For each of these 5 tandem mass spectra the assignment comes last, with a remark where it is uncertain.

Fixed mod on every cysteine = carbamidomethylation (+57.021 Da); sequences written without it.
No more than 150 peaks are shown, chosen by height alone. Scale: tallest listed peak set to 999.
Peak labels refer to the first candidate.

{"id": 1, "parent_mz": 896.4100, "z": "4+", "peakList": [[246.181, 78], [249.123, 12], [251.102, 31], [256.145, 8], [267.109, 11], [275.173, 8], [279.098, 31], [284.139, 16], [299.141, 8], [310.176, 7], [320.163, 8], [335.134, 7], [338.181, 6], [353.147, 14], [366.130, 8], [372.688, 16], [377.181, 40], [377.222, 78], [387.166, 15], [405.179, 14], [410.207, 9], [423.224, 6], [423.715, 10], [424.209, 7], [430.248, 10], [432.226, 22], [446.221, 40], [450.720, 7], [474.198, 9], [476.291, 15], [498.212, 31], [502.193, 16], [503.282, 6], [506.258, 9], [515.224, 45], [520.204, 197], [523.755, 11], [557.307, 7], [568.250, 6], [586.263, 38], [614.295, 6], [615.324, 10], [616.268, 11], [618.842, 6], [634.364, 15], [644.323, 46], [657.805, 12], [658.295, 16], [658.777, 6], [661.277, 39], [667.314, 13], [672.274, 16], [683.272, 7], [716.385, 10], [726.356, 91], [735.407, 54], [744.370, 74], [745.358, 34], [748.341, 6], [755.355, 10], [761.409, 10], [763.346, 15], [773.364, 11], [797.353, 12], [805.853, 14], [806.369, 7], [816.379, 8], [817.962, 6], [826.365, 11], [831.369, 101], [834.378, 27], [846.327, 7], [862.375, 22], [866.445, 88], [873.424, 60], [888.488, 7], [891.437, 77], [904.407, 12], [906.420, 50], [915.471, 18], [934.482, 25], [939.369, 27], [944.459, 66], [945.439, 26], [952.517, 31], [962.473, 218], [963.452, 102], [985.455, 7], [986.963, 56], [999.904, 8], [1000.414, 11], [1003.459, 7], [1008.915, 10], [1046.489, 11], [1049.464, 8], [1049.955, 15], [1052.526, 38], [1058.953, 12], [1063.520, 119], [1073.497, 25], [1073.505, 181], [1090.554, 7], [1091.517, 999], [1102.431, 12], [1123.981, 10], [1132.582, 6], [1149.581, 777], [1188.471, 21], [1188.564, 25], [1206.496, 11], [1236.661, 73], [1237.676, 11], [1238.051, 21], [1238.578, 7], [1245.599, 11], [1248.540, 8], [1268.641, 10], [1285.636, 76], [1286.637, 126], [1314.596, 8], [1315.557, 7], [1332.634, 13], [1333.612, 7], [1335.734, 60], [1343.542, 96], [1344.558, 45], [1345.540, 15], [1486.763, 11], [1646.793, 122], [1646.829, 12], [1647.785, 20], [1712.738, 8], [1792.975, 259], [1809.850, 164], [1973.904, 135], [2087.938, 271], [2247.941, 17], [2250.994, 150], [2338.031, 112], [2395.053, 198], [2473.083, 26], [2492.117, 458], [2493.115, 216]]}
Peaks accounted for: 246.181: y2 | 476.291: y4 | 634.364: y6 | 735.407: y7 | 866.445: y8 | 1052.526: y9 | 1149.581: y10 | 1286.637: y11 | 1486.763: y13 | 1646.793: y14 | 1809.850: y15 | 986.963: y16++ | 2087.938: y17 | 2250.994: y18 | 2338.031: y19 | 2395.053: y20 | 2492.117: y21 | 831.369: y21+++ | 377.222: b3 | 506.258: b4 | 744.370: b6 | 372.688: b6++ | 891.437: b7 | 446.221: b7++ | 962.473: b8 | 1091.517: b9 | 1188.564: b10 | 1245.599: b11 | 1332.634: b12 | 748.341: b13++ | 805.853: b14++ | 1268.641: y11-H2O | 1238.051: y21-NH3++ | 726.356: b6-H2O | 873.424: b7-H2O | 944.459: b8-H2O | 945.439: b8-NH3 | 1073.505: b9-H2O | 614.295: b11-H2O++ | 1314.596: b12-H2O | 657.805: b12-H2O++ | 658.295: b12-NH3++ | 797.353: b14-NH3++ | 934.482: a8 | 1063.520: a9 | 249.123: internal TF | 251.102: internal SY | 256.145: internal PW-CO | 267.109: internal EH | 279.098: internal YD | 284.139: internal PW | 320.163: internal TFA | 338.181: internal SLH | 366.130: internal SYD | 405.179: internal PGSY | 498.212: internal CSLH | 515.224: internal TFEH | 520.204: internal PGSYD | 683.272: internal PGSYDY | 1647.785: y14 M+1 | 2493.115: y21 M+1
Rank 1: KTFEHTFAEPGSYDYYCSLHPWMTGTVMVK
Est. probability: 0.99
Monoisotopic mass: 3581.6094 Da
Bond coverage: 22 of 29
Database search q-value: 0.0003
Neutral mass: 3581.611 Da

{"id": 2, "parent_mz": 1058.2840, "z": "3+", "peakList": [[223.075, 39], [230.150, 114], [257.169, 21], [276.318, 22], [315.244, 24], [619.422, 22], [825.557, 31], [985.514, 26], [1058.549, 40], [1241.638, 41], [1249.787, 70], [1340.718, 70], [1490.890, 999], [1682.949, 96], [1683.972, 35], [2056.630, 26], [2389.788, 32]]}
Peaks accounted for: 825.557: y7 | 1249.787: y11 | 1490.890: y14 | 1241.638: b11 | 1340.718: b12 | 1682.949: b15 | 230.150: internal TK
Rank 1: LELIM[+15.9949]RPDGSIVTKIPGSPVDIPLITLIR
Est. probability: 0.60
Neutral mass: 3171.830 Da

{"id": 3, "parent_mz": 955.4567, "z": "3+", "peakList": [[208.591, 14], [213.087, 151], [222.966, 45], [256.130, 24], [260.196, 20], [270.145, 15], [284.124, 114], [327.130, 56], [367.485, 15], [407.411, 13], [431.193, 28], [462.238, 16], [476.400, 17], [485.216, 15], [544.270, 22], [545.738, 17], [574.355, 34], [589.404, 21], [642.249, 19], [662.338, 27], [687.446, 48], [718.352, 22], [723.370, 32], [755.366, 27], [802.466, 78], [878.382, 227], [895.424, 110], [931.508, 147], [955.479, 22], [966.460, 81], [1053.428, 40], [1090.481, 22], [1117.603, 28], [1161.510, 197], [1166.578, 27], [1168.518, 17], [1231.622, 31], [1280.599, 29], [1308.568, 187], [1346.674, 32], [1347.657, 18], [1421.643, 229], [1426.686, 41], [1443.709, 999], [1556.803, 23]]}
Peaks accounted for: 260.196: y2 | 574.355: y5 | 687.446: y6 | 802.466: y7 | 931.508: y8 | 1117.603: y9 | 1231.622: y10 | 1346.674: y11 | 1443.709: y12 | 1556.803: y13 | 462.238: b4 | 718.352: b7 | 878.382: b8 | 1090.481: b10 | 545.738: b10++ | 1161.510: b11 | 1308.568: b12 | 1421.643: b13 | 1426.686: y12-NH3 | 213.087: internal PD | 284.124: internal PDA | 327.130: internal PDN | 431.193: internal PDAF | 642.249: internal PDNWE
Rank 1: KFADQAGCPDAFLPDNWEDINSILK
Est. probability: 0.99
Monoisotopic mass: 2863.3487 Da
Bond coverage: 15 of 24
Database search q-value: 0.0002
Neutral mass: 2863.348 Da

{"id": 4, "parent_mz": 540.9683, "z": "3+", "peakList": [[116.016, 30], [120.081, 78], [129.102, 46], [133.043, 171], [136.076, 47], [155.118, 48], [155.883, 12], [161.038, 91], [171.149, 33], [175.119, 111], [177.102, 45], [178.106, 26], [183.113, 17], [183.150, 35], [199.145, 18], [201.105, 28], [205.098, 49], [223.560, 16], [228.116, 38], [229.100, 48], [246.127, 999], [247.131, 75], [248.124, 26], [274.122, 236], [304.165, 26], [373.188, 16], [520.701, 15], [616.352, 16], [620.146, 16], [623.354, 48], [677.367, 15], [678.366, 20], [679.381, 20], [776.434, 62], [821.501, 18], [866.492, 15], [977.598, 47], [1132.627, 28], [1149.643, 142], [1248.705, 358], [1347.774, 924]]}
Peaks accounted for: 175.119: y1 | 623.354: y5 | 821.501: y7 | 977.598: y8 | 1149.643: y10 | 1248.705: y11 | 1347.774: y12 | 274.122: b2 | 373.188: b3 | 1132.627: y10-NH3 | 616.352: y11-NH3++ | 133.043: a1 | 246.127: a2 | 171.149: internal VV-CO | 199.145: internal VV | 136.076: Imm-Y | 247.131: a2 M+1
Rank 1: CIVVGDRVVTAIYR
Est. probability: 0.99
Monoisotopic mass: 1619.8817 Da
Bond coverage: 7 of 13
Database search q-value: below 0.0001
Neutral mass: 1619.883 Da

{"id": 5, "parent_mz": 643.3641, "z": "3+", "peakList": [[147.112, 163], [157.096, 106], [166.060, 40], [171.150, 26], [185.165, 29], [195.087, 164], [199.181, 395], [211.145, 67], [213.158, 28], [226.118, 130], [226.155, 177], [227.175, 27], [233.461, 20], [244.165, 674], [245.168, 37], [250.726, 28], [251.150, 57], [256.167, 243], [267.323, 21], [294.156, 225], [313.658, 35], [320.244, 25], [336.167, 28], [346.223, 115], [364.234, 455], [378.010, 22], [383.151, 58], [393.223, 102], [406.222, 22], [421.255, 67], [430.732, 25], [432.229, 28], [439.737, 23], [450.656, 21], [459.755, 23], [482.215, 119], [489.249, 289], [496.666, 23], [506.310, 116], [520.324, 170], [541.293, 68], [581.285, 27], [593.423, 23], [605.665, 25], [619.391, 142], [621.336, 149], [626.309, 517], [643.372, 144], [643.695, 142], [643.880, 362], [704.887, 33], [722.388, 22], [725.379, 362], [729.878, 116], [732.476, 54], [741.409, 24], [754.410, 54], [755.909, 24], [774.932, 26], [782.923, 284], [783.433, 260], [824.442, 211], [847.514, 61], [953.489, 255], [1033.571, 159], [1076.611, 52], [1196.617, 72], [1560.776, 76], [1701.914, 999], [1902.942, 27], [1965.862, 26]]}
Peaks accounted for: 147.112: y1 | 244.165: y2 | 432.229: y4 | 489.249: y5 | 626.309: y6 | 313.658: y6++ | 725.379: y7 | 824.442: y8 | 953.489: y9 | 541.293: y10++ | 1196.617: y11 | 704.887: y13++ | 754.410: y14++ | 782.923: y15++ | 1701.914: y16 | 605.665: y17+++ | 227.175: b2 | 364.234: b3 | 421.255: b4 | 520.324: b5 | 619.391: b6 | 732.476: b7 | 847.514: b8 | 226.155: y2-H2O | 346.223: b3-H2O | 199.181: a2 | 157.096: internal GV | 185.165: internal VL-CO | 195.087: internal HG | 213.158: internal VL | 251.150: internal IH | 256.167: internal GVV | 294.156: internal HGV | 383.151: internal HGGM | 393.223: internal HGVV | 245.168: y2 M+1
Rank 1: LIHGVVLDKEVVHGGMPK
Est. probability: 0.99
Monoisotopic mass: 1927.0713 Da
Bond coverage: 16 of 17
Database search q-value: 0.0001
Neutral mass: 1927.070 Da

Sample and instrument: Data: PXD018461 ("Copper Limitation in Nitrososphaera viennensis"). Source organism: Nitrososphaera viennensis EN76. Proteins were proteolysed with trypsin. Acquisition instrument: Q Exactive Plus. The peak lists were processed by MaxQuant, which moves fragments of known charge to their 1+ m/z.